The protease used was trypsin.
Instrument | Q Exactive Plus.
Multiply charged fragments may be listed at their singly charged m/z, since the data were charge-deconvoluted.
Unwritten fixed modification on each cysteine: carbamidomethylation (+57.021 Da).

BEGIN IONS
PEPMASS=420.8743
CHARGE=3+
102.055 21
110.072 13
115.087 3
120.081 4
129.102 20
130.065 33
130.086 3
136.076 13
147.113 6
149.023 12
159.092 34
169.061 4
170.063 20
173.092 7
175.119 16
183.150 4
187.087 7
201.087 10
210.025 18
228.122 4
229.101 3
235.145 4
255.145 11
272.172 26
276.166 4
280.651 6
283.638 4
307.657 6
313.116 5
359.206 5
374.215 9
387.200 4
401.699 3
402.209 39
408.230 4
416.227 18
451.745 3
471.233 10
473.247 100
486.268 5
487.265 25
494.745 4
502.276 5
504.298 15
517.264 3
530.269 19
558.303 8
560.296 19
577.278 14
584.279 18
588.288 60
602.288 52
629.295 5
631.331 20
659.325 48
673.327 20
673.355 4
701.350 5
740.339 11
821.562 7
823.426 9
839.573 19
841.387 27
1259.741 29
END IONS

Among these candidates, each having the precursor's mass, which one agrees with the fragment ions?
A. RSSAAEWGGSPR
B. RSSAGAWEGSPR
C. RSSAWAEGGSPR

Option C, RSSAWAEGGSPR. b and y ions matched: 8 for A, 7 for B and 10 for C.

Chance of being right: 0.99
Fragment matches: 102.055 imm. E, 159.092 imm. W, 173.092 AE-CO internal, 175.119 y1, 201.087 AE internal, 228.122 y5-H2O 2+, 255.145 y2-NH3, 272.172 y2, 359.206 y3, 374.215 a4, 402.209 b4, 416.227 y4, 473.247 y5, 560.296 a5, 584.279 y6-H2O, 588.288 b5, 602.288 y6, 631.331 a6, 659.325 b6, 673.327 y7, 841.387 y8-H2O